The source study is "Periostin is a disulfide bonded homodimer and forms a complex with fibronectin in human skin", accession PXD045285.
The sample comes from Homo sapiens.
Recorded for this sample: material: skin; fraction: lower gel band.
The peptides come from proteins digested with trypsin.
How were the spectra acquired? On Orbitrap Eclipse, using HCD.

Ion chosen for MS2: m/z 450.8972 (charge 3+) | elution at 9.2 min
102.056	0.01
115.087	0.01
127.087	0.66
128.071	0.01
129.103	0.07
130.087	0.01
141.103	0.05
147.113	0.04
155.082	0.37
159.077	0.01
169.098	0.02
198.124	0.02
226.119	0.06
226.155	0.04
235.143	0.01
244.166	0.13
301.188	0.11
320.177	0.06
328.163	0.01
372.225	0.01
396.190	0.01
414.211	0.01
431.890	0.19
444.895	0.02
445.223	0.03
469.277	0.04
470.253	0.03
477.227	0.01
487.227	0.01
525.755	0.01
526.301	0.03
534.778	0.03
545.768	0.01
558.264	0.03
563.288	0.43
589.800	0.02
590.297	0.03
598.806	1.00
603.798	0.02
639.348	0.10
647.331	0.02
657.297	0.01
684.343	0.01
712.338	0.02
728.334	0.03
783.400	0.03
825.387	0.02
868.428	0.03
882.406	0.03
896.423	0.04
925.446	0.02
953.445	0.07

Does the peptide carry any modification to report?
Yes. What should be reported: oxidation on P9.

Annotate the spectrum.
147.113 y1+ +K, 244.166 y2+ +P, 301.188 y3+ +G, 372.225 y4+ +A, 469.277 y5+ +P, 235.143 y5++, 526.301 y6+ +G, 639.348 y7+ +P[Oxidation], 320.177 y7++, 783.400 y9+ +GS, 470.253 y10++ +R, 534.778 y11++ +E, 563.288 y12++ +G, 598.806 y13++ +A, 647.331 y14++ +P, 431.890 y14+++, 155.082 b2+ +GP, 226.119 b3+ +A, 712.338 b8+, 825.387 b9+ +P[Oxidation], 882.406 b10+ +G, 525.755 b12++ +PA, 129.103 y1-H2O+, 130.087 y1-NH3+, 226.155 y2-H2O+, 589.800 y13-H2O++, 590.297 y13-NH3++, 127.087 a2+, 198.124 a3+, 684.343 a8+, 444.895 p-H2O+++, 445.223 p-NH3+++, 141.103 int PA-CO, 169.098 int PA, 396.190 int P[Oxidation]GPAG, 414.211 int AGER, 102.056 imm. E

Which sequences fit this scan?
{"GPAGERGSP[Oxidation]GPAGPK": "probable"}